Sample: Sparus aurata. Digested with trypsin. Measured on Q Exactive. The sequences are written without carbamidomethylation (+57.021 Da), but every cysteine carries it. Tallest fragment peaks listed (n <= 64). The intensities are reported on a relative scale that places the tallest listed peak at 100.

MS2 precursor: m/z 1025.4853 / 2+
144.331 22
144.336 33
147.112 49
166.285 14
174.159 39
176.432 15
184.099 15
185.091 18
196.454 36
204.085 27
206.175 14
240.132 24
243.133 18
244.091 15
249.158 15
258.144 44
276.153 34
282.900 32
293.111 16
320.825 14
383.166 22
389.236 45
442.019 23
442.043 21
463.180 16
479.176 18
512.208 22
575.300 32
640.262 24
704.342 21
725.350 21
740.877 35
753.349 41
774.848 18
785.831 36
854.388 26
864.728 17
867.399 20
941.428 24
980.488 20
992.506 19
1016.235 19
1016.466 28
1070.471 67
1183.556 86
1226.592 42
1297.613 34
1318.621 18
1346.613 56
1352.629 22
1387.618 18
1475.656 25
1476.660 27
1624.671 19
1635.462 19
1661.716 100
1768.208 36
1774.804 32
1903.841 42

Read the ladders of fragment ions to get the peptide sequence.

The 2+ precursor ion, m/z 1025.4853, has neutral mass 2048.956 Da.

Reading the y ions from the C-terminus, with water plus a proton (19.018) as the start:
y1 147.112: +128.094 = K
y2 276.153: +129.041 = E
y3 389.236: +113.083 = L/I
y ion 575.300: +186.064 = a gap that fits W, or A + D, or E + G (order open)
y ion 704.342: +129.042 = E
y ion 867.399: +163.057 = Y
y ion 980.488: +113.089 = L/I
y ion 1297.613: +317.125 = a gap that fits M + W (order open)
The whole peptide (MH+) lies 752.35 above the last y ion, matching residues left unassigned

Here is the b series, read from the N-terminus and starting from a proton (1.007):
b ion 383.166: +382.159 = residues left unassigned
b ion 512.208: +129.042 = E
b ion 640.262: +128.054 = Q
b ion 753.349: +113.087 = L/I
b ion 854.388: +101.039 = T
b ion 941.428: +87.040 = S
b ion 1070.471: +129.043 = E
b ion 1183.556: +113.085 = L/I
b ion 1346.613: +163.057 = Y
b ion 1475.656: +129.043 = E
b ion 1661.716: +186.060 = a gap that fits W, or A + D, or E + G (order open)
b ion 1774.804: +113.088 = L/I
b ion 1903.841: +129.037 = E
From the final b ion to the full peptide (MH+, water subtracted): 128.11 = K

So far the sequence reads <gap 382.159>EQLTSELYE<gap 186.060>LEK, with masses in place of the unread parts. L is written for L/I.

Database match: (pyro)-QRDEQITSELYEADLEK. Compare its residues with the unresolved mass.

382.159 = (pyro)-QRD (calculated 382.160)
186.060 = AD (calculated 186.064)
Calculated mass 2048.954 Da; observed 2048.956 Da.

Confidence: near certain
Peaks accounted for:
147.112  y1
243.133  int. EL
258.144  y2-H2O
276.153  y2
293.111  int. YE
383.166  b3
389.236  y3
479.176  int. YEAD
512.208  b4
575.300  y5
640.262  b5
704.342  y6
725.350  a6
753.349  b6
854.388  b7
867.399  y7
941.428  b8
980.488  y8
1016.466  prec-H2O++
1070.471  b9
1183.556  b10
1297.613  y11
1318.621  a11
1346.613  b11
1475.656  b12
1476.660  b12 isotope
1661.716  b14
1774.804  b15
1903.841  b16